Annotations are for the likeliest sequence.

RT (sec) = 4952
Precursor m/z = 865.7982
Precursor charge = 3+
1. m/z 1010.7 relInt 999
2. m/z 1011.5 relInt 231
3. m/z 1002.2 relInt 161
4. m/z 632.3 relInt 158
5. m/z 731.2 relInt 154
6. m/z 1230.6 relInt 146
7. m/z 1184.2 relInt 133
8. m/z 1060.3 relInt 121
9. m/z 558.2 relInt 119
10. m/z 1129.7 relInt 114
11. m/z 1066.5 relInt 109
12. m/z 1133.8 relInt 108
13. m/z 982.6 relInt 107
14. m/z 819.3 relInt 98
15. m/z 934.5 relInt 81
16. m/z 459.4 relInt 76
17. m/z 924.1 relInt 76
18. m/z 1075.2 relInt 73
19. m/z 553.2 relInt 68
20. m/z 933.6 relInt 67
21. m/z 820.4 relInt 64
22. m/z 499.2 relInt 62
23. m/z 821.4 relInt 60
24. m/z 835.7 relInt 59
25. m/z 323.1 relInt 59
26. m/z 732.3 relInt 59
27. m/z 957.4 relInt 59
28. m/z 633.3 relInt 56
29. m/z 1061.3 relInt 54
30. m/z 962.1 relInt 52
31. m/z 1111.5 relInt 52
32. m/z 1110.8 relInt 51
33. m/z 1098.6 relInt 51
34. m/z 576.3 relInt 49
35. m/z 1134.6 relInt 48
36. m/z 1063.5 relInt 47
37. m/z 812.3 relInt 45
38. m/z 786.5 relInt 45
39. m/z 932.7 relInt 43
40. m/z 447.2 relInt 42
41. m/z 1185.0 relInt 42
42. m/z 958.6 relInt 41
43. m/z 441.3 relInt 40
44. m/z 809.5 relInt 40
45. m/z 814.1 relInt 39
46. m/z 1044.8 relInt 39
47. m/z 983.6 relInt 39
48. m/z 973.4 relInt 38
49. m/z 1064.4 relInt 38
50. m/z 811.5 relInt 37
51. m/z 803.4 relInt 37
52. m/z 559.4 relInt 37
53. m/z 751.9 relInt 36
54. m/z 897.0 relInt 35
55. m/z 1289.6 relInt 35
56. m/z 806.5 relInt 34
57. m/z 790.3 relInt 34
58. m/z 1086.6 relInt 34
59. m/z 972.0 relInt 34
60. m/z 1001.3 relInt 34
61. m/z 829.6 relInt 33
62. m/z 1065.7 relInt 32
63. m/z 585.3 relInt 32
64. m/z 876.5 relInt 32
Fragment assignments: 447.2 is y4, 558.2 is b5-H2O, 559.4 is b5-H2O iso1, 576.3 is b5, 632.3 is y6, 633.3 is y6 iso1, 731.2 is y7 or y13^2, 876.5 is b15^2, 957.4 is y9, 958.6 is y9 iso1, 962.1 is y17^2, 982.6 is b17^2, 1010.7 is y18^2, 1060.3 is y19^2, 1066.5 is b19-NH3^2 or b19-H2O^2, 1075.2 is b19^2, 1086.6 is y10, 1110.8 is b20^2, 1133.8 is y20^2, 1184.2 is y21^2, 1230.6 is b11-NH3
Match: EVTFVPGLYKIFDEILVNAADNK
Confidence: confident
Modified residues: none
Chemical formula: C121H187N27O36
Precursor error: +3.7 ppm
Precursor neutral mass: 2594.373 Da
Order not fixed by the main ion series: E1-V2, G7-D13, L16-V17, N18-A19, D21-K23

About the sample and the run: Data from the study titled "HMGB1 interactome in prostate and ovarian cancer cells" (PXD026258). The sample was taken from Homo sapiens. Experimental condition: material: cancer cells. Proteins were digested with trypsin. Run on LTQ Orbitrap Velos, fragmented with CID. Fragment tolerance: 0.5 m/z.